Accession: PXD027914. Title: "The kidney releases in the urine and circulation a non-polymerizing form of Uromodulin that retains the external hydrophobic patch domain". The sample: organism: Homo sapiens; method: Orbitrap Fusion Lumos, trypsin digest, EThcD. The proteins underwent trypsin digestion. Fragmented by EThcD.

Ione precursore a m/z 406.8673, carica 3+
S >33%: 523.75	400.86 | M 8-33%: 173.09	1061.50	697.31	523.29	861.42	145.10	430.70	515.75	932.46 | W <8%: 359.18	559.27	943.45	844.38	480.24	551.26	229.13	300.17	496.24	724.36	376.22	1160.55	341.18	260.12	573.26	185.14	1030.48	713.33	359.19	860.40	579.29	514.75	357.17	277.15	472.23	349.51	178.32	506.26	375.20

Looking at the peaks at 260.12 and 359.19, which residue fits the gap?
The gap equals 99.07 and corresponds to valine (V), which has a residue mass of 99.07.

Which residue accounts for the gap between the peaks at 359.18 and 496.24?
Gap 137.06: histidine (H), residue mass 137.06.

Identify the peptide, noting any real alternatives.
TASVFSNHAER
Probability correct: 99%

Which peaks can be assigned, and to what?
145.10: a2 | 173.09: b2 | 260.12: b3 | 277.15: c3 | 341.18: b4-H2O | 349.51: y9+++ | 357.17: y6++ | 359.18: z3 | 359.19: b4 | 375.20: y3 | 376.22: c4 | 400.86: parent-H2O+++ | 430.70: y7++ | 472.23: z8++ | 480.24: y8++ | 496.24: z4 | 506.26: b5 | 514.75: y9-H2O++ | 515.75: z9++ | 523.29: c5 | 523.75: y9++ | 551.26: z10++ | 559.27: y10++ | 697.31: z6 | 713.33: y6 | 724.36: c7 | 860.40: y7 | 861.42: c8 | 932.46: c9 | 943.45: z8 | 1030.48: z9 | 1061.50: c10